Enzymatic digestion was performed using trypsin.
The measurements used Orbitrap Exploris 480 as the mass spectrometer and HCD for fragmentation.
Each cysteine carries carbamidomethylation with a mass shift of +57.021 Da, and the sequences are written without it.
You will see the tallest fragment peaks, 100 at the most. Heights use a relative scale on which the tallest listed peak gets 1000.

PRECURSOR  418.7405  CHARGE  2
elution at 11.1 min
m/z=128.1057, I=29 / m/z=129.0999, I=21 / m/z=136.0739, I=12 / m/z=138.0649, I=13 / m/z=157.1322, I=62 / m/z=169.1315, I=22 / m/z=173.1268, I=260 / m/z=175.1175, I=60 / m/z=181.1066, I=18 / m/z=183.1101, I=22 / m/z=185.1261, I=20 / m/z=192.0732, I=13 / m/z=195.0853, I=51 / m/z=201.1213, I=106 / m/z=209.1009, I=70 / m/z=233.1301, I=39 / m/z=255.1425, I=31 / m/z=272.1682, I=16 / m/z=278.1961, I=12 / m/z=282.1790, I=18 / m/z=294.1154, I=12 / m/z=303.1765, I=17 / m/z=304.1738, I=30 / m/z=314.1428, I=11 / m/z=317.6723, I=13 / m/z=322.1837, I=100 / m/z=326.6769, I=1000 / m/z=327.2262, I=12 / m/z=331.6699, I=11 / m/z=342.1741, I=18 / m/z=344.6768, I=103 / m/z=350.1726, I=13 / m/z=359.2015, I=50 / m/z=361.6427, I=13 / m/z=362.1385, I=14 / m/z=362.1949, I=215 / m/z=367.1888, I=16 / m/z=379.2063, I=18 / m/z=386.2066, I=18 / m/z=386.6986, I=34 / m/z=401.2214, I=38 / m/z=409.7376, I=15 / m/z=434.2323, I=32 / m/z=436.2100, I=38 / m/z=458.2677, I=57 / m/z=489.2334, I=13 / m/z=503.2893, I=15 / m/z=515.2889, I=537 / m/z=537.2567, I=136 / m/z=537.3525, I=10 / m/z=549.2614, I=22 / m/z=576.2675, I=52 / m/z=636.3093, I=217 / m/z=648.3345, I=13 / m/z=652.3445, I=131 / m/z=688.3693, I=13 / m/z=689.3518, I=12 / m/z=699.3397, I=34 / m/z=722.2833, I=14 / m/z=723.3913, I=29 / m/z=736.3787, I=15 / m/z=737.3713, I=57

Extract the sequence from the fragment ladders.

Precursor: m/z 418.7405; charge: 2+; neutral mass: 835.466 Da.

Take water plus a proton (19.018) as the start and read the y series from the C-terminus:
y1 175.1175: +156.0997 = R
y2 272.1682: +97.0507 = P
y3 359.2015: +87.0333 = S
y4 458.2677: +99.0662 = V
y5 515.2889: +57.0212 = G
y6 652.3445: +137.0556 = H
y7 723.3913: +71.0468 = A
Last y -> MH+ (whole peptide): 113.08 = L/I

b series (read from the N-terminus; start 1.007, a proton):
b2 185.1261: +184.1188 = perhaps A + L/I (order unknown)
b3 322.1837: +137.0576 = H
b4 379.2063: +57.0226 = G

Matched to LAHGVSPR, 835.466 Da calc. The mass differences alone cannot distinguish L from I.

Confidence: very strong
Fragment assignments:
a2	157.1322
y1	175.1175
int(AH-CO)	181.1066
b2	185.1261
int(HG)	195.0853
int(AH)	209.1009
y2-NH3	255.1425
y2	272.1682
b3-H2O	304.1738
y6-H2O²⁺	317.6723
b3	322.1837
y6²⁺	326.6769
y3-NH3	342.1741
y3	359.2015
y7²⁺	362.1949
b4	379.2063
parent-H2O²⁺	409.7376
y4	458.2677
y5	515.2889
y6	652.3445
y7	723.3913